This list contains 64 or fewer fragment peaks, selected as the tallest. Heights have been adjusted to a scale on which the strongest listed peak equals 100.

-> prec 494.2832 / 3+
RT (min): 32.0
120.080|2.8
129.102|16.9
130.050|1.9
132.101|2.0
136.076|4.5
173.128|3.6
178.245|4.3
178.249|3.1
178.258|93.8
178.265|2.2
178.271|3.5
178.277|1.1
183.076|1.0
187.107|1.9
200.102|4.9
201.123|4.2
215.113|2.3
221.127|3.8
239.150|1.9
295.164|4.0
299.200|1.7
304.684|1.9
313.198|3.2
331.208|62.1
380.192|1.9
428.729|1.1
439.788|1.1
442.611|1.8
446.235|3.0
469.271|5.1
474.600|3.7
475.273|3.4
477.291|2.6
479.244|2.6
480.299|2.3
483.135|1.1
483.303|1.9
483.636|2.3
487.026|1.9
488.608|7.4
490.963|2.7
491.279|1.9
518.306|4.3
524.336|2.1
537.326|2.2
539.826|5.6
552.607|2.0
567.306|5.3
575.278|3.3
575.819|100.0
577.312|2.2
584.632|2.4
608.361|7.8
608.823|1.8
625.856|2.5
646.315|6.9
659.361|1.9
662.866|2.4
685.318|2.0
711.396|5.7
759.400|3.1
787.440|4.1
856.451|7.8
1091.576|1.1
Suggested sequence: RQRLAPLAEDVRG
Est. probability: 0.99
Competing matches: none found
PTMs: none
Calculated mass: 1479.8270 Da
Mass error: +0.5 ppm
Bonds covered: 7 of 12
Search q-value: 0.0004
From protein: Apolipoprotein A-IV (APOA4, P06727)
Species: Homo sapiens
Observed mass: 1479.828 Da
Order not shown by the fragments: Q2-A5, V11-G13
Ion assignments: 215.113 = y2-NH3; 304.684 = b5-NH3++; 313.198 = b5++; 331.208 = y3; 428.729 = y8++; 446.235 = y4; 488.608 = precursor-NH3+++; 518.306 = b9++; 537.326 = b4-NH3; 567.306 = b10-NH3++; 575.278 = y5; 575.819 = b10++; 608.361 = b5-NH3; 646.315 = y6; 662.866 = y12++; 759.400 = y7; 856.451 = y8

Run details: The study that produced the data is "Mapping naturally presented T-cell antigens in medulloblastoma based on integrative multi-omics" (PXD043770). The sample was taken from Homo sapiens. Conditions of this sample: material: brain tumor tissue; clinical group: medulloblastoma; extract: HLA class II immunoprecipitation (Tü39 and L243). Protease treatment was omitted before the peptides were measured. The measurements used Orbitrap Fusion Lumos as the mass spectrometer and HCD for fragmentation.